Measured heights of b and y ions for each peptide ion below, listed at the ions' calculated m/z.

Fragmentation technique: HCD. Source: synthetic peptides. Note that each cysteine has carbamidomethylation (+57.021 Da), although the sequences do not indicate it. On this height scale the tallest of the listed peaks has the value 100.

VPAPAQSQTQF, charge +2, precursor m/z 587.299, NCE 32
166.09 [100] = y1;
197.13 [30] = b2;
268.17 [24] = b3;
294.14 [17] = y2;
365.22 [5] = b4;
395.19 [4] = y3;
436.26 [22] = b5;
564.31 [60] = b6;
651.35 [26] = b7;
779.40 [59] = b8;
880.45 [23] = b9;
906.43 [6] = y8;
1008.51 [19] = b10

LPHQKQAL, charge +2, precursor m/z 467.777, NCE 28
132.10 [5] = y1;
203.14 [9] = y2;
211.14 [7] = b2;
331.20 [2] = y3;
348.20 [5] = b3;
362.71 [100] = y6++;
366.71 [4] = b6++;
402.23 [15] = b7++;
411.24 [62] = y7++;
476.26 [2] = b4;
587.35 [9] = y5;
604.36 [3] = b5;
724.41 [18] = y6;
732.42 [3] = b6;
803.45 [2] = b7;
821.46 [7] = y7

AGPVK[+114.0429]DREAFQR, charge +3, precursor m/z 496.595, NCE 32
129.07 [9] = b2;
175.12 [7] = y1;
226.12 [4] = b3;
303.18 [1] = y2;
403.72 [13] = y6++;
450.25 [4] = y3;
461.23 [24] = y7++;
521.28 [5] = y4;
582.30 [100] = y8++;
631.83 [96] = y9++;
650.33 [5] = y5;
680.36 [81] = y10++;
708.87 [47] = y11++